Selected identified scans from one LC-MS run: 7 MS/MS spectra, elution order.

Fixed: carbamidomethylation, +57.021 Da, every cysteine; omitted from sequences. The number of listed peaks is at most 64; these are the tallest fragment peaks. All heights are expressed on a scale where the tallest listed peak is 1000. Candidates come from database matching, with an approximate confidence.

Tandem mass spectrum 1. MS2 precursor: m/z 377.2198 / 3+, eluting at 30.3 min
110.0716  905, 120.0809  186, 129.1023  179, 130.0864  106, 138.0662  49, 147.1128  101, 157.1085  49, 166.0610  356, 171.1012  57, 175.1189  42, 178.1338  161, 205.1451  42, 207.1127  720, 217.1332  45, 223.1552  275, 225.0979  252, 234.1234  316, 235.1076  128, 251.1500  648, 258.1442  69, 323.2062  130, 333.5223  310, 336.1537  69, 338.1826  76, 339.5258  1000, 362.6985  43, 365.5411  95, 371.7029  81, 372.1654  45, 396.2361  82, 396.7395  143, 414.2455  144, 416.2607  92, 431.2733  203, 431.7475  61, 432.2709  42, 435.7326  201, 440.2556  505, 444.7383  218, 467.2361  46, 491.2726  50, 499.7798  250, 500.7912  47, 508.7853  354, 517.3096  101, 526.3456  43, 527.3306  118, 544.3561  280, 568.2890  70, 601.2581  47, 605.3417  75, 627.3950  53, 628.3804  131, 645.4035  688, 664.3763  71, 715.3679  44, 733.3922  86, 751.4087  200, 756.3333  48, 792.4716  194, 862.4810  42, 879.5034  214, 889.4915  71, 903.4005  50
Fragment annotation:
147.1128	y1 +K
431.2733	y3 +RQ
544.3561	y4 +L
645.4035	y5 +T
323.2062	y5^2+
792.4716	y6 +F
396.7395	y6^2+
879.5034	y7 +S
440.2556	y7^2+
508.7853	y8^2+ +H
339.5258	y8^3+
251.1500	b2 +LH
338.1826	b3 +S
129.1023	y1-18
130.0864	y1-17
258.1442	y2-17
414.2455	y3-17
526.3456	y4-18
527.3306	y4-17
627.3950	y5-18
628.3804	y5-17
862.4810	y7-17
499.7798	y8-18^2+
467.2361	b4-18
234.1234	b4-18^2+
568.2890	b5-18
223.1552	a2
207.1127	internal SF-28
225.0979	internal HS
235.1076	internal SF
336.1537	internal SFT
372.1654	internal HSF
110.0716	Imm-H
120.0809	Imm-F
Plausible peptides: {"LHSFTLRQK": 0.99}
Calculated mass: 1128.6404 Da
Mass error: -2.5 ppm
Bonds covered: 7 of 8
Measured neutral mass: 1128.638 Da

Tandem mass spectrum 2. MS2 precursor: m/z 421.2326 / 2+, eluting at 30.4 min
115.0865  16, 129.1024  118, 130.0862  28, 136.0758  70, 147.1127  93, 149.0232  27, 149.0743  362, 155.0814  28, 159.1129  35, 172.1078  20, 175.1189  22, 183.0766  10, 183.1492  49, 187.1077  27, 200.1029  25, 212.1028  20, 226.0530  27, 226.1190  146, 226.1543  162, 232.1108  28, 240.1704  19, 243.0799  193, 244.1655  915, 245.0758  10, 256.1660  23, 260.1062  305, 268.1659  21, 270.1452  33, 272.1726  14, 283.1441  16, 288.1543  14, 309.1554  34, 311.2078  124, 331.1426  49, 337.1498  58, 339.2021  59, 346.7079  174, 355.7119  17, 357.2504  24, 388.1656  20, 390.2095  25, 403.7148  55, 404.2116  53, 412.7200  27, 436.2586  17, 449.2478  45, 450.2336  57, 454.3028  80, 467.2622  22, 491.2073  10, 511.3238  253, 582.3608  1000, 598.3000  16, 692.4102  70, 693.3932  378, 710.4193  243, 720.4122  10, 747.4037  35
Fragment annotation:
147.1127	y1 +K
244.1655	y2 +P
357.2504	y3 +L
454.3028	y4 +P
511.3238	y5 +G
256.1660	y5^2+
582.3608	y6 +A
710.4193	y7 +Q
355.7119	y7^2+
260.1062	b2 +MQ
331.1426	b3 +A
388.1656	b4 +G
598.3000	b6 +PL
129.1024	y1-18
130.0862	y1-17
226.1543	y2-18
693.3932	y7-17
243.0799	b2-17
232.1108	a2
412.7200	parent-17^2+
155.0814	internal GP
172.1078	internal QA-28
200.1029	internal QA
226.1190	internal AGP
268.1659	internal GPL
339.2021	internal AGPL
Plausible peptides: {"MQAGPLPK": 0.99}
Calculated mass: 840.4528 Da
Mass error: -2.5 ppm
Bonds covered: 7 of 7
Measured neutral mass: 840.451 Da

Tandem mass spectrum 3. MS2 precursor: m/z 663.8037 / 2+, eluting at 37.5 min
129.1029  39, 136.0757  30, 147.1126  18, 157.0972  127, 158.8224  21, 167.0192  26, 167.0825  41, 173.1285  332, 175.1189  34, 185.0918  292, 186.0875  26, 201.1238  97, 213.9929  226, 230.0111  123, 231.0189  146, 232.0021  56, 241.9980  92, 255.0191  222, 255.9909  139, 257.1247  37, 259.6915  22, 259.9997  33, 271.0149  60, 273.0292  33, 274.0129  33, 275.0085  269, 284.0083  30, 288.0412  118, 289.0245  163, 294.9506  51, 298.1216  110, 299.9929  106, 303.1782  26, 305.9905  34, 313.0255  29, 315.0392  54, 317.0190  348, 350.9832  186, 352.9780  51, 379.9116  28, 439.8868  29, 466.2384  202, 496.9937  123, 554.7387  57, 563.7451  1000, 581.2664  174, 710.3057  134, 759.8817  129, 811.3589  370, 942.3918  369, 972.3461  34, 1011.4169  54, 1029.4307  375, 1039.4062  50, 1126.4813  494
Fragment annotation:
175.1189	y1 +R
303.1782	y3 +AG
466.2384	y4 +Y
581.2664	y5 +D
710.3057	y6 +E
811.3589	y7 +T
942.3918	y8 +M
1029.4307	y9 +S
1126.4813	y10 +P
563.7451	y10^2+
201.1238	b2 +SI
1011.4169	y9-18
554.7387	y10-18^2+
173.1285	a2
157.0972	internal PS-28
167.0825	internal PS-18
185.0918	internal PS
136.0757	Imm-Y
Plausible peptides: {"SIPSMTEDYAGR": 0.99}
Calculated mass: 1325.5922 Da
Mass error: +0.5 ppm
Bonds covered: 9 of 11
Measured neutral mass: 1325.593 Da

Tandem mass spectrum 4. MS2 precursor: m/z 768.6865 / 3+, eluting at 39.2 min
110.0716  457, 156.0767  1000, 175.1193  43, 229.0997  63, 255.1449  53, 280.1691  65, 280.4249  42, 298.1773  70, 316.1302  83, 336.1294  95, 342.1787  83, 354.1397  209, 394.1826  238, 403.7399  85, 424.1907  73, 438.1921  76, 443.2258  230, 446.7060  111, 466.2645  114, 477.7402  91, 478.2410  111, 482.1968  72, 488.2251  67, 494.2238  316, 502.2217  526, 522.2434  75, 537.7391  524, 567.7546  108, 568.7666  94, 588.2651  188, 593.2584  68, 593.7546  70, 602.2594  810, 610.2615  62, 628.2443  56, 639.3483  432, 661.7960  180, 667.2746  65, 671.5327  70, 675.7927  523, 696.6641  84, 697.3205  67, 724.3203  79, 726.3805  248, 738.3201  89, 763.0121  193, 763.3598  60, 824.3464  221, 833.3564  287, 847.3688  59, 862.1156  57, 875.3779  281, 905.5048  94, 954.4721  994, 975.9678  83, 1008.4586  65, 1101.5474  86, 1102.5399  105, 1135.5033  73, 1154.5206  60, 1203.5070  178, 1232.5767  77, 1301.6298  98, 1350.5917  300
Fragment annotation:
156.0767	y1 +H
255.1449	y2 +V
342.1787	y3 +S
443.2258	y4 +T
639.3483	y6 +PV
726.3805	y7 +S
954.4721	y9 +PM
477.7402	y9^2+
1101.5474	y10 +F
1301.6298	y12 +AE
975.9678	y18^2+
696.6641	y19^3+ +H
354.1397	b3 +SEH
482.1968	b5 +GA
610.2615	b6 +Q
738.3201	b7 +Q
875.3779	b8 +H
438.1921	b8^2+
502.2217	b9^2+ +Q
537.7391	b10^2+ +A
1203.5070	b11 +E
602.2594	b11^2+
1350.5917	b12 +F
675.7927	b12^2+
724.3203	b13^2+ +P
833.3564	b15^2+ +MS
336.1294	b3-18
593.2584	b11-18^2+
593.7546	b11-17^2+
667.2746	b12-17^2+
824.3464	b15-18^2+
763.0121	parent-17^3+
229.0997	internal PM
298.1773	internal PVT
394.1826	internal QQH
522.2434	internal QQHQ
110.0716	Imm-H
Plausible peptides: {"SEHGAQQHQAEFPMSPVTSVH": 0.99}
Calculated mass: 2303.0389 Da
Mass error: -0.5 ppm
Bonds covered: 17 of 20
Measured neutral mass: 2303.038 Da

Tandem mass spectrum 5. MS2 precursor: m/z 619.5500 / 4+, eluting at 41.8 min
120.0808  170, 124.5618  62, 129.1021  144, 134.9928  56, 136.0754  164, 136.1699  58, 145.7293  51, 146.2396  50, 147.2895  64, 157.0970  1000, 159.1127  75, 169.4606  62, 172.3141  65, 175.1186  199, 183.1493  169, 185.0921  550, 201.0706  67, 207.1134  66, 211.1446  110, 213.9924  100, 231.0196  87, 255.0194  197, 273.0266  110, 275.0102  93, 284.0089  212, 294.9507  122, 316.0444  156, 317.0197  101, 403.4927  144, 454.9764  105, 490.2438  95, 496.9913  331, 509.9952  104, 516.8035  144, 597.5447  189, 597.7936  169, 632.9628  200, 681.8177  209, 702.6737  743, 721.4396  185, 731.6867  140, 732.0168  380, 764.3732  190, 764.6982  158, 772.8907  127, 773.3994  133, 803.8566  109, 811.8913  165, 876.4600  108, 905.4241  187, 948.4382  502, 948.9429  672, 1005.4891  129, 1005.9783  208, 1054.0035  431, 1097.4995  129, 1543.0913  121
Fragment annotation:
175.1186	y1 +R
681.8177	y11^2+
811.8913	y13^2+ +FL
948.4382	y16^2+ +SGE
702.6737	y18^3+ +PL
731.6867	y19^3+ +S
597.5447	y21^4+ +PP
185.0921	b2 +SP
157.0970	a2
120.0808	Imm-F
597.7936	y21^4+ isotope
732.0168	y19^3+ isotope
948.9429	y16^2+ isotope
Plausible peptides: {"SPPSPLSGEFLDTKDRQAEEDR with an M+1 precursor": 0.90}
Calculated mass: 2473.1721 Da
Bonds covered: 8 of 21
Measured neutral mass: 2474.171 Da (M+1 peak)

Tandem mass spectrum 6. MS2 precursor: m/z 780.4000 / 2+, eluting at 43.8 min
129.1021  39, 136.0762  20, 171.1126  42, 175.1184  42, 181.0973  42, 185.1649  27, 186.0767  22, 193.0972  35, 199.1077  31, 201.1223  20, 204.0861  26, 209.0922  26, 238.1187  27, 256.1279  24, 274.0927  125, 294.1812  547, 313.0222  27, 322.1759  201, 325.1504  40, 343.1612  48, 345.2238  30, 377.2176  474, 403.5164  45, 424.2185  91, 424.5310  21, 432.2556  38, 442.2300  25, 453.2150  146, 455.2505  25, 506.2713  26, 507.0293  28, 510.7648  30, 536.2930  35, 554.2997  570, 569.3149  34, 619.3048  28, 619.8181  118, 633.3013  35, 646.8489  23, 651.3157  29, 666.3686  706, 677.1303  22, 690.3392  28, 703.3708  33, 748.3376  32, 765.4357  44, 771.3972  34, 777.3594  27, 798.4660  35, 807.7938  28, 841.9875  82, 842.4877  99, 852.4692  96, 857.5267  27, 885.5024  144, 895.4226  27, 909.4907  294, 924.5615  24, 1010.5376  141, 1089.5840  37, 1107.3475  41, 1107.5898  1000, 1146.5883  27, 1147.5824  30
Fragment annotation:
175.1184	y1 +R
345.2238	y3 +GL
432.2556	y4 +S
569.3149	y5 +H
666.3686	y6 +P
765.4357	y7 +V
852.4692	y8 +S
909.4907	y9 +G
455.2505	y9^2+
1010.5376	y10 +T
1107.5898	y11 +P
554.2997	y11^2+
619.8181	y12^2+ +M
209.0922	b2 +[Gln->pyro-Glu]-QP
322.1759	b3 +L
453.2150	b4 +M
651.3157	b6 +PT
1089.5840	y11-18
633.3013	b6-18
777.3594	b8-18
181.0973	a2
294.1812	a3
771.3972	parent-18^2+
171.1126	internal GL
199.1077	internal PT
238.1187	internal PTG-18
256.1279	internal PTG
343.1612	internal PTGS
442.2300	internal PTGSV
Plausible peptides: {"[Gln->pyro-Glu]-QPLMPTGSVPHSGLR": 0.99}
Calculated mass: 1558.7926 Da
Mass error: -4.6 ppm
Bonds covered: 12 of 14
Measured neutral mass: 1558.785 Da

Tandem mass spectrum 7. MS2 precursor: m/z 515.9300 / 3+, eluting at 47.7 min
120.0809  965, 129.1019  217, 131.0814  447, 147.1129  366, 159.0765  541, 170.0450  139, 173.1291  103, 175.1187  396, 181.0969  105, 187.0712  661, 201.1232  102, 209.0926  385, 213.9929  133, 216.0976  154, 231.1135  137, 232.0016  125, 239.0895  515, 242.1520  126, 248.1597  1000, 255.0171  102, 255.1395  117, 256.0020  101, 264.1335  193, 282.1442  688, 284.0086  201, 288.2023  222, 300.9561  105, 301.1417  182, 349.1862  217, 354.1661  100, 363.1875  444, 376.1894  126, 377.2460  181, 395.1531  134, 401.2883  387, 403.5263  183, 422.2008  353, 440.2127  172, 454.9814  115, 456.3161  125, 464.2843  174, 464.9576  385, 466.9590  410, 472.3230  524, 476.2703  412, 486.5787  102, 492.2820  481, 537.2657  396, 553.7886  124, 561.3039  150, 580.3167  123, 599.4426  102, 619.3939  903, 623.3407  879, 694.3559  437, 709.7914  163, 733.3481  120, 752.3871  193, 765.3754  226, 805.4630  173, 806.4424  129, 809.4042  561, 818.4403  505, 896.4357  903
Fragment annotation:
147.1129	y1 +K
248.1597	y2 +T
363.1875	y3 +D
476.2703	y4 +L
623.3407	y5 +F
752.3871	y6 +E
809.4042	y7 +G
896.4357	y8 +S
553.7886	y10^2+ +PL
694.3559	y13^2+ +PPS
159.0765	b2 +AS
440.2127	b5 +PPS
537.2657	b6 +P
129.1019	y1-18
422.2008	b5-18
131.0814	a2
173.1291	internal LS-28
187.0712	internal GE
201.1232	internal LS
264.1335	internal SPP-18
282.1442	internal SPP
376.1894	internal FLD
492.2820	internal PPSPL
120.0809	Imm-F
Plausible peptides: {"ASPPSPLSGEFLDTK": 0.99}
Calculated mass: 1544.7722 Da
Mass error: -2.6 ppm
Bonds covered: 11 of 14
Measured neutral mass: 1544.768 Da

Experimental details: Species: Homo sapiens. MS2 fragmentation method: HCD.